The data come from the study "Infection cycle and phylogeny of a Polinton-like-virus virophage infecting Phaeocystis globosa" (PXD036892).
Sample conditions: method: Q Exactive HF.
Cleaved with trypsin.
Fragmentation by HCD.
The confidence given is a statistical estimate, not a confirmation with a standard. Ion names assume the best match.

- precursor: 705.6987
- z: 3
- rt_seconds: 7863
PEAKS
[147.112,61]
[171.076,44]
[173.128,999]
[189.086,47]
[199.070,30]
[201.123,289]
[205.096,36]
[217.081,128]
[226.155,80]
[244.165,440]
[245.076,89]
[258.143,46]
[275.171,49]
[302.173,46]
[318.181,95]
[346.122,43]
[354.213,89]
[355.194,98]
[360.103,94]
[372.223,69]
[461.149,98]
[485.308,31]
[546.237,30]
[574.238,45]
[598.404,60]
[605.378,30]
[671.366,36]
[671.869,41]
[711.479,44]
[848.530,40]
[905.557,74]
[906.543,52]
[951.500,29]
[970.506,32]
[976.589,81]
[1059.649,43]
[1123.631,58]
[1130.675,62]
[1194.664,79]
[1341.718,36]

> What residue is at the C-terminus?
That is lysine (K).

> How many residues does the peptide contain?
The peptide has 19 residues.

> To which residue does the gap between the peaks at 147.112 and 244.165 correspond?
With a residue mass of 97.053, proline (P) matches the gap of 97.053.

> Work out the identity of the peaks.
147.112 -> y1 +K, 244.165 -> y2 +P, 372.223 -> y3 +Q, 485.308 -> y4 +I, 598.404 -> y5 +L, 711.479 -> y6 +I, 848.530 -> y7 +H, 905.557 -> y8 +G, 976.589 -> y9 +A, 1123.631 -> y10 +M(ox), 1194.664 -> y11 +A, 1341.718 -> y12 +F, 671.366 -> y12(2+), 201.123 -> b2 +SL, 302.173 -> b3 +T, 546.237 -> b5 +DE, 226.155 -> y2-H2O, 354.213 -> y3-H2O, 355.194 -> y3-NH3, 173.128 -> a2, 189.086 -> int TD-CO, 199.070 -> int TD-H2O, 217.081 -> int TD, 245.076 -> int DE, 346.122 -> int TDE, 360.103 -> int DED, 461.149 -> int TDED, 671.869 -> y12(2+)+i

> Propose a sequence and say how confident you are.
SLTDEDLFAM(ox)AGHILIQPK (confidence 99%)